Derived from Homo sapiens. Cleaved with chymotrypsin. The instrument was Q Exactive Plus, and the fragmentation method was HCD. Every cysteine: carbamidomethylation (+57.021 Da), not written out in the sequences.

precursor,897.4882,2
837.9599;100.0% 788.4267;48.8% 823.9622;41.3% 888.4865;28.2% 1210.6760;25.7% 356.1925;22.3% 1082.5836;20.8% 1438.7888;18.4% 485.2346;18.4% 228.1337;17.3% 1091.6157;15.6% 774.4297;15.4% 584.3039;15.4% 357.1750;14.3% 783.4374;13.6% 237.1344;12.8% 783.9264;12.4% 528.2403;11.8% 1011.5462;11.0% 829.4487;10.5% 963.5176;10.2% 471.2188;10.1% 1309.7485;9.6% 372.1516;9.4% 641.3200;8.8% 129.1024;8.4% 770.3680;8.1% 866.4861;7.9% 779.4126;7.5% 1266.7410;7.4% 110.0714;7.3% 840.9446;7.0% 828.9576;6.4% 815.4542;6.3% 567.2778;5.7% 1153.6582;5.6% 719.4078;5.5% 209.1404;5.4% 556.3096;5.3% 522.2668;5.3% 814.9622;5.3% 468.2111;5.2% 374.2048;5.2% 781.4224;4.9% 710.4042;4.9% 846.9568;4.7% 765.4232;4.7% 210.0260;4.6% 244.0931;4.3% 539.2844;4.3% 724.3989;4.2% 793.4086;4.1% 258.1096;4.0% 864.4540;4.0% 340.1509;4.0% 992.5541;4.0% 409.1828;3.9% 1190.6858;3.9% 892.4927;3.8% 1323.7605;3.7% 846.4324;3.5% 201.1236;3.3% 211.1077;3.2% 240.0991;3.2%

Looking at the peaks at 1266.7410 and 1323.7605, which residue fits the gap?
The spacing of 57.0195 matches glycine (G), whose residue mass is 57.0215.

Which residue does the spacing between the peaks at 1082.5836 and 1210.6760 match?
The gap is 128.0924, which matches lysine (K), residue mass 128.0950.

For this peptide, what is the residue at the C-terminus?
Threonine (T).

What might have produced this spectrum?
LNEQVKAIKELGDHVT
Probability correct: 99%
Could also be: none

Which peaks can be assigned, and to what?
immonium H at 110.07, y2-H2O at 201.12, internal HV-CO at 209.14, b2-NH3 at 211.11, b2 at 228.13, internal HV at 237.13, internal EQ-H2O at 240.10, internal NE at 244.09, internal EQ at 258.11, b3-NH3 at 340.15, y3 at 356.19, b3 at 357.18, internal NEQ at 372.15, internal GDHV at 409.18, b4-NH3 at 468.21, y4 at 471.22, b4 at 485.23, y5 at 528.24, a5 at 556.31, b5-NH3 at 567.28, b5 at 584.30, y6 at 641.32, y13-H2O²⁺ at 710.40, y13²⁺ at 719.41, b7-H2O at 765.42, y7 at 770.37, b7 at 783.44, y14²⁺ at 783.93, b14²⁺ at 788.43, b15-H2O²⁺ at 828.96, b15-NH3²⁺ at 829.45, b15²⁺ at 837.96, y15²⁺ at 840.94, prec-H2O²⁺ at 888.49, y9 at 1011.55, y10 at 1082.58, b10 at 1153.66, y11 at 1210.68, b11 at 1266.74, y12 at 1309.75, b12 at 1323.76, b13 at 1438.79

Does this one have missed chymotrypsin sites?
Cleavage was missed after L1 and L11, for a total of 2.

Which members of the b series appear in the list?
b2, b3, b4, b5, b7, b10, b11, b12, b13, b14 and b15.